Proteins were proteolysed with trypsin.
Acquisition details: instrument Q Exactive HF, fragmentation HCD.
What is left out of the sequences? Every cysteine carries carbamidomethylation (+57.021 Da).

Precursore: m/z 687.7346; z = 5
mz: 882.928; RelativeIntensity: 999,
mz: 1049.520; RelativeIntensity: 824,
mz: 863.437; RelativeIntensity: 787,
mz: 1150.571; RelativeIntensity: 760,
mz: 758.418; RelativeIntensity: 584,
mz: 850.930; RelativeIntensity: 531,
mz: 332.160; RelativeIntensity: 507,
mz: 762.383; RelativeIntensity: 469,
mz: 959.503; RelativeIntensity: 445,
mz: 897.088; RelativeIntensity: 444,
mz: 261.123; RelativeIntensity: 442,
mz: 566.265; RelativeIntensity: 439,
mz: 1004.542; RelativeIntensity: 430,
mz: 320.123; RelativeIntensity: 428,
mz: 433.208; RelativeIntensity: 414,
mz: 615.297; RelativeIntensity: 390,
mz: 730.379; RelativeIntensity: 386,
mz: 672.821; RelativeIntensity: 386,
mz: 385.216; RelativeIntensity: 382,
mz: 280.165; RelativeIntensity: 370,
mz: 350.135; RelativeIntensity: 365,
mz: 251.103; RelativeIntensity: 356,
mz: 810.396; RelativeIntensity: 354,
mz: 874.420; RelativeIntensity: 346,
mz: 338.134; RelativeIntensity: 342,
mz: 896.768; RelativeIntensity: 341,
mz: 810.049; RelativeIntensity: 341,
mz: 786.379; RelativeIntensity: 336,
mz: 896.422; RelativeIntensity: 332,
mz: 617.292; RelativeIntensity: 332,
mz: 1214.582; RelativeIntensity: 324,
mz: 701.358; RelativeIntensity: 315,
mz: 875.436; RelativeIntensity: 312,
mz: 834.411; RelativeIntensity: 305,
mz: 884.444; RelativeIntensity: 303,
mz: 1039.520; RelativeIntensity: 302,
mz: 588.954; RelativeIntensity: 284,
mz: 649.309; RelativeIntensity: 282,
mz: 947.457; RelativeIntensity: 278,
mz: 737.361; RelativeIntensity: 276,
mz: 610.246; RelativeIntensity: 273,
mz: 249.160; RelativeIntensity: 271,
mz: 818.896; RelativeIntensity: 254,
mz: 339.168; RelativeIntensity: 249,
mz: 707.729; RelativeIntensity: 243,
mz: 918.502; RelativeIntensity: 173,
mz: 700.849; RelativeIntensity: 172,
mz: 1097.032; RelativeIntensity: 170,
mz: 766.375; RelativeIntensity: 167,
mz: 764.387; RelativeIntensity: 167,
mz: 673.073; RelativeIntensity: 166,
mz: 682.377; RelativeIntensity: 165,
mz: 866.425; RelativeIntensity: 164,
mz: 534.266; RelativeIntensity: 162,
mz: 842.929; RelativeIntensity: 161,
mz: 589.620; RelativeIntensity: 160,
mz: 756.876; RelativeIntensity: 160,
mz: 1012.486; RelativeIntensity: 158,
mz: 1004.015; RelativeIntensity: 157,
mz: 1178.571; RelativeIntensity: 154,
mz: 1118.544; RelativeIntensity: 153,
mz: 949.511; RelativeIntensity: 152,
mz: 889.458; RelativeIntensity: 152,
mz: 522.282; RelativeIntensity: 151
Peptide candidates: {"SYSLPSLPYAYDALEPHFDKQTM[+15.9949]EIHHTK": "strong, 90%"}
Calculated mass: 3433.6289 Da; Matched intensity: 36%; Bond coverage: 12 of 28
Annotation:
882.928  y14++
850.930  y14-CH4SO++
332.160  internal PYA
320.123  b3-H2O
433.208  b4-H2O
730.379  b7-H2O
385.216  y3
350.135  internal AYD
251.103  b2
874.420  y14-NH3++
338.134  b3
896.422  y22+++
617.292  b6-H2O
834.411  y13++
1039.520  y17++
588.954  y14+++
947.457  y15++
1097.032  y18++
756.876  y12-H2O++
1012.486  y8
1178.571  y19++
522.282  y4